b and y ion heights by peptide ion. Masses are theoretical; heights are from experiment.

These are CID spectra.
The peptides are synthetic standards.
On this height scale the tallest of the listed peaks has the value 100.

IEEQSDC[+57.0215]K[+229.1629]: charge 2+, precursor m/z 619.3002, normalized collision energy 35
243.134 14 b2
369.686 10 y4(2+)
372.177 10 b3
376.276 54 y1
433.716 8 y5(2+)
498.237 43 y6(2+)
500.235 22 b4
536.306 43 y2
562.758 27 y7(2+)
587.267 100 b5
651.333 20 y3
702.294 11 b6
738.365 42 y4
862.325 4 b7
866.424 17 y5
995.467 8 y6

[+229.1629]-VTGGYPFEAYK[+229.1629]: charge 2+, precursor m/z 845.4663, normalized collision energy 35
329.239 19 b1
376.276 22 y1
430.286 11 b2
443.747 6 y5(2+)
487.308 9 b3
492.274 3 y6(2+)
539.339 20 y2
544.329 26 b4
610.376 40 y3
707.393 73 b5
739.419 12 y4
804.445 5 b6
886.487 5 y5
951.514 6 b7
983.540 100 y6
1080.556 26 b8
1146.603 9 y7
1151.593 14 b9
1203.625 9 y8
1260.646 22 y9
1314.657 15 b10
1361.694 44 y10

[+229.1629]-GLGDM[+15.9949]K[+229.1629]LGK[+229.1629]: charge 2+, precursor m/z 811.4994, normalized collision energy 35
287.192 4 b1
376.276 6 y1
400.276 7 b2
433.297 15 y2
452.323 2 y4(2+)
457.297 3 b3
525.841 51 y5(2+)
538.812 1 b6(2+)
546.381 10 y3
572.324 100 b4
583.354 1 y6(2+)
595.354 3 b7(2+)
611.865 4 y7(2+)
623.865 3 b8(2+)
668.407 4 y8(2+)
719.360 3 b5
903.639 7 y4
1050.675 45 y5
1076.617 5 b6
1165.702 1 y6
1189.702 7 b7
1222.723 6 y7
1246.723 4 b8
1335.807 2 y8